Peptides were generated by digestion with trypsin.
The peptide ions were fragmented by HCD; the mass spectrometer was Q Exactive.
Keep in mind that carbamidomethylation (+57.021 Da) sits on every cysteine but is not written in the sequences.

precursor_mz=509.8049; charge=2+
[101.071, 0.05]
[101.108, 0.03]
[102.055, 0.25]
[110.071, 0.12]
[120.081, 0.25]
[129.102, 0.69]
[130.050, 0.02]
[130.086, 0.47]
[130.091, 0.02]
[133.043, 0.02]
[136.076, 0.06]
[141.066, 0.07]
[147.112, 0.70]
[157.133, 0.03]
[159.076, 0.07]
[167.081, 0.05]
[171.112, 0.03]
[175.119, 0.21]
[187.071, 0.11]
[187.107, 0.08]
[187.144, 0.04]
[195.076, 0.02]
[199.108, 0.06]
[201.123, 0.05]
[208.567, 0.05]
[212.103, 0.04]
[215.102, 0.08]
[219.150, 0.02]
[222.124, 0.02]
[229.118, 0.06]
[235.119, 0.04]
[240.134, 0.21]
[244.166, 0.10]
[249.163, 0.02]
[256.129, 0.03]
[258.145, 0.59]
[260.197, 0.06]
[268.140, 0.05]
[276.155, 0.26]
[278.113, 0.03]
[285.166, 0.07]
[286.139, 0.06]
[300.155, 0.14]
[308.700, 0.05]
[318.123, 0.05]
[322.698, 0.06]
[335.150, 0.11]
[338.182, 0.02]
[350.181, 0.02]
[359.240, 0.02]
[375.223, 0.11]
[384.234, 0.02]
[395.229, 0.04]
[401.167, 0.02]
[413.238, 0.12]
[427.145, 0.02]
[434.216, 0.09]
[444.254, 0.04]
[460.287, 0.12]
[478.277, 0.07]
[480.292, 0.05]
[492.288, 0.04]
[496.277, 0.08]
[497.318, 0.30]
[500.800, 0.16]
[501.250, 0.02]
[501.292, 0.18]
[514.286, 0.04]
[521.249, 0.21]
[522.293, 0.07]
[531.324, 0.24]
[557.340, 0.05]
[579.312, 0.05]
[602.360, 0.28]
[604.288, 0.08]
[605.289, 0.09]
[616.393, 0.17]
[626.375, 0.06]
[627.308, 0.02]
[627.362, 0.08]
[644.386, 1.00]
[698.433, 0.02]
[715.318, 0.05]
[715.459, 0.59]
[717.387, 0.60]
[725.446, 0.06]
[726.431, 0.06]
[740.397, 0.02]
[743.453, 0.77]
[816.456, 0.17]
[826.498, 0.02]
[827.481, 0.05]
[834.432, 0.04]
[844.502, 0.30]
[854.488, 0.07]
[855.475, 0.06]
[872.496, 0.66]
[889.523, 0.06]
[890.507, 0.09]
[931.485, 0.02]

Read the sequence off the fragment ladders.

The precursor, m/z 509.8049 with charge state 2+, has neutral mass 1017.595 Da.

y ladder, read from the C-terminal end, beginning with water plus a proton (19.018):
y1 147.112: +128.094 = K
y2 276.155: +129.043 = E
y3 375.223: +99.068 = V
y4 522.293: +147.070 = F
The last y ion falls 496.31 short of MH+, which corresponds to an open gap

Reading the b ions from the N-terminus, with a proton (1.007) as the start:
b2 285.166: +284.159 = a gap (could be Q + R, in either order)
b3 384.234: +99.068 = V
b4 497.318: +113.084 = L/I
b5 644.386: +147.068 = F
b6 743.453: +99.067 = V
b7 872.496: +129.043 = E
Subtracting water and the last b ion from MH+: 128.10 = K

Reading, N- to C-terminus: [284.159]VLFVEK (unresolved stretches are given as masses). L is written for L/I.

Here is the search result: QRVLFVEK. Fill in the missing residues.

QR accounts for the 284.159 gap (calc. 284.160).
The whole peptide comes to 1017.597 Da, against 1017.595 measured.

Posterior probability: 0.99
Ion assignments: 101.07 a1 | 101.11 imm. K | 102.06 imm. E | 120.08 imm. F | 129.10 y1-H2O | 130.09 y1-NH3 | 147.11 y1 | 201.12 int(VE-CO) | 229.12 int(VE) | 249.16 b4^2 | 258.15 y2-H2O | 268.14 b2-NH3 | 276.16 y2 | 285.17 b2 | 322.70 b5^2 | 375.22 y3 | 384.23 b3 | 480.29 b4-NH3 | 497.32 b4 | 500.80 p-H2O^2 | 501.29 p-NH3^2 | 522.29 y4 | 616.39 a5 | 626.38 b5-H2O | 627.36 b5-NH3 | 644.39 b5 | 715.46 a6 | 725.45 b6-H2O | 726.43 b6-NH3 | 743.45 b6 | 844.50 a7 | 854.49 b7-H2O | 855.48 b7-NH3 | 872.50 b7